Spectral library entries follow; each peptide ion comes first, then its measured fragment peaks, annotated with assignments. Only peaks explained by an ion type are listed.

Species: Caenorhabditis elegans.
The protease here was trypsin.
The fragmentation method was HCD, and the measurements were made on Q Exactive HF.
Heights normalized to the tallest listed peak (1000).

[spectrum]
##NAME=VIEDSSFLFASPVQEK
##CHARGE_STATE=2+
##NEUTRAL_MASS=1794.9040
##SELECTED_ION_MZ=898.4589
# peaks
129.10/637 = y1-H2O
130.09/251 = y1-NH3
147.11/574 = y1
185.16/833 = a2
213.16/578 = b2
404.21/172 = y3
437.17/1000 = int DSSF
445.19/221 = int IEDS
600.34/834 = y5
687.37/489 = y6
758.40/429 = y7
905.47/450 = y8
1018.55/502 = y9
How sure: secure, 99%

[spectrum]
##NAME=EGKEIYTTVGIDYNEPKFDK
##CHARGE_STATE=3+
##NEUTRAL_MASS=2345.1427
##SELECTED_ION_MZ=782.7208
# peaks
186.12/63 = int GK
226.16/216 = int PK
262.14/106 = y2
409.21/201 = y3
426.20/247 = b4-H2O
444.21/221 = b4
539.28/199 = b5-H2O
557.29/248 = b5
634.35/1000 = y5
663.32/74 = y11++
702.34/78 = b6-H2O
745.39/89 = y6-H2O
763.38/82 = y6
803.40/87 = b7-H2O
877.44/264 = y7
886.43/124 = y15-H2O++
904.44/246 = b8-H2O
922.45/107 = b8
1040.50/344 = y8
1078.55/106 = b10
1155.52/575 = y9
1268.60/78 = y10
1325.63/529 = y11
How sure: secure, 99%

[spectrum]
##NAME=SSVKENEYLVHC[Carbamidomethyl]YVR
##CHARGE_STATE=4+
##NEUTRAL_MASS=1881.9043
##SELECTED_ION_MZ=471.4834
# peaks
136.08/879 = immonium Y
147.08/489 = a2
175.07/376 = b2
175.12/345 = y1
274.19/121 = y2
367.68/879 = y5++
417.21/171 = y6++
473.75/136 = y7++
537.26/110 = y12+++
537.60/160 = y12+++ isotope
555.29/130 = y8++
597.28/640 = y4
599.29/148 = y14+++
645.32/138 = b6
734.34/1000 = y5
741.34/181 = y11++
833.40/166 = y6
How sure: secure, 99%

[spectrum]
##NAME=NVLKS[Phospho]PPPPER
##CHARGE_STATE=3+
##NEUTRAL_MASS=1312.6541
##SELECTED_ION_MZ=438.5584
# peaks
102.05/332 = immonium E
175.12/463 = y1
186.12/1000 = a2
242.19/300 = int LK
249.64/86 = y4++
401.22/562 = y3
498.27/678 = y4
595.32/130 = y5
692.37/518 = y6
761.40/316 = y7-H3PO4
How sure: secure, 99%